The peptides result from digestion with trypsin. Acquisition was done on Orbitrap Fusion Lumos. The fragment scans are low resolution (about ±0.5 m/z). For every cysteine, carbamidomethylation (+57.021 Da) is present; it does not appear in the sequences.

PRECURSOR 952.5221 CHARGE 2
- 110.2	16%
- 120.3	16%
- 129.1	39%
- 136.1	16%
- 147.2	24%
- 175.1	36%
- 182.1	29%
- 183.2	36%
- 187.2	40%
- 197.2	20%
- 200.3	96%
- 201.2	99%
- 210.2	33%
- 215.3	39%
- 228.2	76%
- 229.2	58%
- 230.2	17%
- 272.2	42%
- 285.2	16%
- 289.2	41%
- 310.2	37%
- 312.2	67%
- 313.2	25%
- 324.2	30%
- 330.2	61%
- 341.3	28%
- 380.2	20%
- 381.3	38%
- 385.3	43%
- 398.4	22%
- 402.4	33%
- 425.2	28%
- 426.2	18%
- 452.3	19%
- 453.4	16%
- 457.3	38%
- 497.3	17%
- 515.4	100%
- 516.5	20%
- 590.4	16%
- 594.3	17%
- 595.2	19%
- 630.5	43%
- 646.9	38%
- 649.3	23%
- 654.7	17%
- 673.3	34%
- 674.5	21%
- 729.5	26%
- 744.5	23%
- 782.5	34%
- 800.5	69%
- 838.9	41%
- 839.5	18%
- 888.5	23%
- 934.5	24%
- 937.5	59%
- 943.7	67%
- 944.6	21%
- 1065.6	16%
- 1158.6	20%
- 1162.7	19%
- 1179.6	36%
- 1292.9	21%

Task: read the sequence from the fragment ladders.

The precursor at m/z 952.5221 with charge 2+ has a neutral mass of 1903.030 Da.

Series: y; read from: C-terminus; start: water plus a proton (19.018):
y1 175.1: +156.1 = R
y2 289.2: +114.1 = N
y3 402.4: +113.2 = L/I
y4 515.4: +113.0 = L/I
y5 630.5: +115.1 = D
y6 729.5: +99.0 = V
y7 800.5: +71.0 = A
y8 937.5: +137.0 = H
y9 1065.6: +128.1 = K/Q
y10 1179.6: +114.0 = N
y11 1292.9: +113.3 = L/I
Gap between the last y ion and the whole peptide (MH+): 611.1 = a gap, not read here

Take a proton (1.007) as the start and read the b series from the N-terminus:
b2 228.2: +227.2 = possibly A + R, or K/Q + V, or L/I + N (order not shown)
b3 341.3: +113.1 = L/I
b4 398.4: +57.1 = G
b5 497.3: +98.9 = V
b? 839.5: +342.2 = possibly R + W (order not shown)

Given the precursor mass, the b ion at 497.3 and the y ion at 1292.9 break bonds that are 114.8 apart: D

Putting the steps together: <227.2>LGVDLN(K/Q)HAVDLLNR. This is not a full sequence. Mass does not tell L from I, so L stands for either.

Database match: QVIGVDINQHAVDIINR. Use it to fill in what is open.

The gap of 227.2 is QV, calculated 227.127.
Calculated mass 1903.028 Da; observed 1903.030 Da.

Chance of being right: 0.99
Labelled peaks:
ion	m/z
y4	515.4
a2	200.3
b2	228.2
y7	800.5
precursor-H2O^2	943.7
y8	937.5
y5	630.5
y2	289.2
b4-NH3	381.3
y11^2	646.9
y1	175.1
y10	1179.6
y14^2 or y7-H2O	782.5
b2-H2O	210.2
y3	402.4
b3-NH3	324.2
b3	341.3
y6	729.5
y16^2	888.5
b4	398.4
y11	1292.9
y4 M+1	516.5
b11-NH3	1158.6
b4-H2O	380.2
b6-NH3	595.2
y10-NH3	1162.7
b8	839.5
b5	497.3
b6-H2O	594.3
y9	1065.6
y10^2	590.4
imm H	110.2